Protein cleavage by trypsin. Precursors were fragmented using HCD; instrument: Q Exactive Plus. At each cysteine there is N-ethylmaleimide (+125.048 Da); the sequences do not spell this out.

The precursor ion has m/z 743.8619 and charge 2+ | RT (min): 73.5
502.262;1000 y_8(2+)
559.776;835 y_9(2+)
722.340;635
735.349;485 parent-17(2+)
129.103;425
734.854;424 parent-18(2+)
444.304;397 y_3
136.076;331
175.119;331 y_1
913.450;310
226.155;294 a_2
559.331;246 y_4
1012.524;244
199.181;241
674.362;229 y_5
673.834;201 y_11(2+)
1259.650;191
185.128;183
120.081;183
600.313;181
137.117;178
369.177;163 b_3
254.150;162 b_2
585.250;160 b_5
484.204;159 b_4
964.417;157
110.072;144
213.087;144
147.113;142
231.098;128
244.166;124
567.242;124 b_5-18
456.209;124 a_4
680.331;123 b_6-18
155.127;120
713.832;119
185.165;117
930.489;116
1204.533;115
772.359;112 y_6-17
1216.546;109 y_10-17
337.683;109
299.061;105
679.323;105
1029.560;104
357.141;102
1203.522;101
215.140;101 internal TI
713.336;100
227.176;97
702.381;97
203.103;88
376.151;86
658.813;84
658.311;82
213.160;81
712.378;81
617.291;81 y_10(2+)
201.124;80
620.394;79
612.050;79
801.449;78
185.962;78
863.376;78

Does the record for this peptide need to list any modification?
Yes, it carries an acetaldehyde adduct on the N-terminus.

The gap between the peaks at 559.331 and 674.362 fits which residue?
They sit 115.031 apart, and that matches aspartate (D) (residue mass 115.027).

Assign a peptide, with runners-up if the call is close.
[+26.0157]-NLDDTIDDDRLR - 90%

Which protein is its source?
Polyadenylate-binding protein (pAbp, P21187), residues 293 to 304.

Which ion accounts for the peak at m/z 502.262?
m/z 502.262, ion y_8(2+), the last 8 residues (TIDDDRLR), charge 2+.